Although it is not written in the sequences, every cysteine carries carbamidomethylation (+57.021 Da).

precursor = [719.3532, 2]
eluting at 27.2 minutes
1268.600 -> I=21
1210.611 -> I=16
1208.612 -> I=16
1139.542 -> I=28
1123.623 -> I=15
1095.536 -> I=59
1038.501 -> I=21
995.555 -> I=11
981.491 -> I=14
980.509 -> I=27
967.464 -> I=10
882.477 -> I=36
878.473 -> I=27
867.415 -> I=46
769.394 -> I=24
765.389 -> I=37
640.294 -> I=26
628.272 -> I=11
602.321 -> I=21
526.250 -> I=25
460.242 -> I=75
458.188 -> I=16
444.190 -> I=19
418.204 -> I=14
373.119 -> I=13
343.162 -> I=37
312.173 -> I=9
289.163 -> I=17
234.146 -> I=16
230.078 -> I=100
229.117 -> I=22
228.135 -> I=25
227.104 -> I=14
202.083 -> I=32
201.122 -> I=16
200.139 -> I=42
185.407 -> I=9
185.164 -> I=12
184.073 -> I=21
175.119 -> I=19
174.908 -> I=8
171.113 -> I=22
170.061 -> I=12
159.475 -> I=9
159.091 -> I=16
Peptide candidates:
* NDIDININSYEK: fairly high, 90%
Elemental formula: C61H96N16O24
Calculated monoisotopic mass: 1436.6783 Da
Bond coverage: 6 of 11
Order not fixed by the main ion series: N1-D2, N6-I7, S9-K12
Fragment assignments:
230.078	b2
1095.536	y9
867.415	y7
343.162	b3
202.083	a2
980.509	y8
640.294	y5
526.250	y4
1208.612	y10
458.188	b4

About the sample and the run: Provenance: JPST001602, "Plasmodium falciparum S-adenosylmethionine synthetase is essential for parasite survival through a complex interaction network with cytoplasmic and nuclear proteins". Sample details: organism: Plasmodium falciparum; strain: NF54; extract: streptavidin pull-down of biotinylated proteins; method: nanoLC-MS/MS Orbitrap Exploris 480 DDA positive mode. Protein digestion was performed with trypsin. Fragmentation | HCD.